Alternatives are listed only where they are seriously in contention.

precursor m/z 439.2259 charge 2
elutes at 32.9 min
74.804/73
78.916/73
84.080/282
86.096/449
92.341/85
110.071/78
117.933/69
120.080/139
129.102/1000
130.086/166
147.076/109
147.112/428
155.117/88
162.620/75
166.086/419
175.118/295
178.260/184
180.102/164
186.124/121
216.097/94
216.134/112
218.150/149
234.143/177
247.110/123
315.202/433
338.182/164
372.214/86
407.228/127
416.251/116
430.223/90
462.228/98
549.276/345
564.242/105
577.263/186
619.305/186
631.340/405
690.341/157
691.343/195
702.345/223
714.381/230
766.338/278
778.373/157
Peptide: VM[+15.9949]TNTPAK
P(correct): 99%
Lower-ranked matches: nothing close
PTMs: oxidation on M2; Molecular formula: C36H64N10O13S; Precursor error: -0.3 ppm; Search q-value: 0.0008; Observed mass: 876.437 Da
Peak labels: y1-H2O (129.102) | y3 (315.202) | y1 (147.112) | y6 (631.340) | imm(K-NH3) (84.080) | y7-CH4SO (714.381) | y1-NH3 (130.086) | y7 (778.373) | y2 (218.150) | precursor-CH4SO(2+) (407.228) | b2 (247.110) | y4 (416.251) | precursor-H2O(2+) (430.223)

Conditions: Recorded for this sample: organism: Saccharomyces cerevisiae. Digested with trypsin. Fragmentation mode: HCD.